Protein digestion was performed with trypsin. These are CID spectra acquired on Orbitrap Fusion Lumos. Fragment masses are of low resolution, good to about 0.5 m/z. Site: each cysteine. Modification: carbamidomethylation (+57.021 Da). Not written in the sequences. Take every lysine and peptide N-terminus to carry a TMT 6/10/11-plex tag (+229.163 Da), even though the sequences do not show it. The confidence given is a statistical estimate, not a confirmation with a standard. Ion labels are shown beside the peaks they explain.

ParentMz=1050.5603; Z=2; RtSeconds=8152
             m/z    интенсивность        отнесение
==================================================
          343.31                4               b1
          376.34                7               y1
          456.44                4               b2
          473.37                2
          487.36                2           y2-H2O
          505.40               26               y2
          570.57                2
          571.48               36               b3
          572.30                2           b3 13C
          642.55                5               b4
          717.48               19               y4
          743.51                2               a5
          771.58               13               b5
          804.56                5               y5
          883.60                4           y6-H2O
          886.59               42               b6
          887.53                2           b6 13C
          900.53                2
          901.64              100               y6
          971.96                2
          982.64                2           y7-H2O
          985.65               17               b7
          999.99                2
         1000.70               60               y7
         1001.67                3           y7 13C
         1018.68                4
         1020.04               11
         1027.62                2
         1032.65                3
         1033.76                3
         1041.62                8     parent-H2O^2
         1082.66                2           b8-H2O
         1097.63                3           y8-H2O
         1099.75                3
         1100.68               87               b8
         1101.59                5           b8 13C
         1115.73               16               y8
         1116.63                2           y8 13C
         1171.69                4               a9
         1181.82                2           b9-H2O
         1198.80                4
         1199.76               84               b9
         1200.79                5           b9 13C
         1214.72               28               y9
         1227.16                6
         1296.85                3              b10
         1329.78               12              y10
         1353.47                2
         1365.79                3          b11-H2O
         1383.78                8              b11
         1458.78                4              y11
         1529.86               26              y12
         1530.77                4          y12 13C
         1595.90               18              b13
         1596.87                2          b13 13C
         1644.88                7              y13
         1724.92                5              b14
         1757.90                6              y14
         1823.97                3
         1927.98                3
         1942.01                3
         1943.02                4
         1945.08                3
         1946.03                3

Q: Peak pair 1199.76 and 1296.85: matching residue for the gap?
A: That is a gap of 97.09, so it matches proline (P) (residue mass 97.05).

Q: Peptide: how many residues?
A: Its length is 15 residues.

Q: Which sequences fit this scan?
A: LLDAEDVDVPSPDEK
Assignment confidence: 99%
Also possible: none in contention

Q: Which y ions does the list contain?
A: y1, y2, y4, y5, y6, y7, y8, y9, y10, y11, y12, y13 and y14.

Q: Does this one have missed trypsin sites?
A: No site was missed.

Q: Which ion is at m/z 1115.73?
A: The peak at m/z 1115.73 belongs to y8, i.e. the last 8 residues (DVPSPDEK), charge 1+.